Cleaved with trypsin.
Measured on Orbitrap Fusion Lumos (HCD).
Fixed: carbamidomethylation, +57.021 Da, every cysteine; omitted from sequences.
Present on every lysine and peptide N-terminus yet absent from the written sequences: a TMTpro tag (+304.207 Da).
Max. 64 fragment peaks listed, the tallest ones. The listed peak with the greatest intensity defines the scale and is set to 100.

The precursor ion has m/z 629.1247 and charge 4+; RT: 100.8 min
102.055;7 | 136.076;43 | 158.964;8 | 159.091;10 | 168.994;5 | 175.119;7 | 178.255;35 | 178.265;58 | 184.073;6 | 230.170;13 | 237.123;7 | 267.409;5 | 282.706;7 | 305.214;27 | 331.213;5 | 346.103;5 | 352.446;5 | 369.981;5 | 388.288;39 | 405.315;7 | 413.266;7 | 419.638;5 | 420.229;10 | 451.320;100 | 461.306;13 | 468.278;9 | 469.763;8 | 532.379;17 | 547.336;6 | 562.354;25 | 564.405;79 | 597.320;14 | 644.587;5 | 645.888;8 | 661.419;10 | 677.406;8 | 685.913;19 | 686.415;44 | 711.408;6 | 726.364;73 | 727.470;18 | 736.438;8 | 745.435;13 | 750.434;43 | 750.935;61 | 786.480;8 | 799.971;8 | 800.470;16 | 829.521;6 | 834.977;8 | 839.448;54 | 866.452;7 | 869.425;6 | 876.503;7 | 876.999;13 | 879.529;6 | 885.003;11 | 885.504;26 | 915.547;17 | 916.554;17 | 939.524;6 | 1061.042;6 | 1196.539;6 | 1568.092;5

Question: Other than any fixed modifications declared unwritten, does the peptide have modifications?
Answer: No modification to report.

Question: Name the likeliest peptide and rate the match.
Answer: YEEIVKEVSTYIK
Match confidence: 99%

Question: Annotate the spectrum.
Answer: 451.320 is y1 | 564.405 is y2 | 282.706 is y2²⁺ | 727.470 is y3 | 915.547 is y5 | 468.278 is b1 | 597.320 is b2 | 726.364 is b3 | 839.448 is b4 | 685.913 is b6²⁺ | 750.434 is b7²⁺ | 799.971 is b8²⁺ | 677.406 is b6-NH3²⁺ | 834.977 is b9-NH3²⁺ | 885.003 is b10-H2O²⁺ | 532.379 is internal VK | 562.354 is internal KE | 661.419 is internal VKE | 102.055 is E immonium | 136.076 is Y immonium | 305.214 is tag ion | 750.935 is b7²⁺+i | 916.554 is y5+i

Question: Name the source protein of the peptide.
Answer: Elongation factor 1-alpha 1 (Eef1a1, P10126), residues 167 to 179.

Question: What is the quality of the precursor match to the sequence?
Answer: The m/z calculates to 629.1225, so the error is +3.4 ppm.

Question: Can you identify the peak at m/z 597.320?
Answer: m/z 597.320 is b2: the first 2 residues (YE), charge 1+.